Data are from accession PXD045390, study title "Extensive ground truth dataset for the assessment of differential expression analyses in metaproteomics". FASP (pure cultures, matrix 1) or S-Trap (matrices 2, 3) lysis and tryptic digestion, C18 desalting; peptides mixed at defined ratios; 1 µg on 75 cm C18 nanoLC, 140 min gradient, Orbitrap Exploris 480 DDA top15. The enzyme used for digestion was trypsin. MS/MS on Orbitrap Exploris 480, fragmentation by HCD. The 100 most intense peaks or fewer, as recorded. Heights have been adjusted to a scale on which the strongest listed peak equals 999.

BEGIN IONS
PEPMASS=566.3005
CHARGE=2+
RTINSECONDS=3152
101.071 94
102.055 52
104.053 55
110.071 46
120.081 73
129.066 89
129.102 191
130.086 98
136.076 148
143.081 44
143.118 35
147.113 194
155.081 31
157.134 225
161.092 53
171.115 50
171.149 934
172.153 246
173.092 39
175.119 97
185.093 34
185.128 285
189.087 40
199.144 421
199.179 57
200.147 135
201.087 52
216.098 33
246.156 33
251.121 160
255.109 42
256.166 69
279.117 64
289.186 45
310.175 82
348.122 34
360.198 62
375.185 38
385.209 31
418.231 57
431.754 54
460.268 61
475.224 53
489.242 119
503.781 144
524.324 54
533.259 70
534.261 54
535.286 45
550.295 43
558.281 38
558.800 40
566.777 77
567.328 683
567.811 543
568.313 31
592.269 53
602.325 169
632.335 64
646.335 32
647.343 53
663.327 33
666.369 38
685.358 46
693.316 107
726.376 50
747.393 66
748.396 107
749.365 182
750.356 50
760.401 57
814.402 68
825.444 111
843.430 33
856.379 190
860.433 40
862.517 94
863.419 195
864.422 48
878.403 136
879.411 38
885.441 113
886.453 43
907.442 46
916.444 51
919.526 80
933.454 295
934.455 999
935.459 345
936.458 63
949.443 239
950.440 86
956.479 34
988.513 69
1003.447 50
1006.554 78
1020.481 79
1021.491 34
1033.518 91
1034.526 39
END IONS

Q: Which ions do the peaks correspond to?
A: y(1) at 147.113; y(3) at 289.186; y(4) at 418.231; y(5) at 533.259; y(6) at 646.335; y(7) at 747.393; y(9) at 933.454; b(2) at 199.144; b(4) at 385.209; y(1)-H2O at 129.102; y(1)-NH3 at 130.086; a(2) at 171.149; immonium E at 102.055; a(2) isotope at 172.153; b(2) isotope at 200.147

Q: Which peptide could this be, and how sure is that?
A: VVADTIDEAAK, 0.99
Probable second peptide in the scan: LAAEM[Oxidation]LENAR (2+, m/z 567.28): y(1) at 175.119; b(2) at 185.128; y(2) at 246.156; b(3) at 256.166; y(3) at 360.198; y(4) at 489.242; y(5) at 602.325; y(6) at 749.365; y(7) at 878.403; y(8) at 949.443; y(9) at 1020.481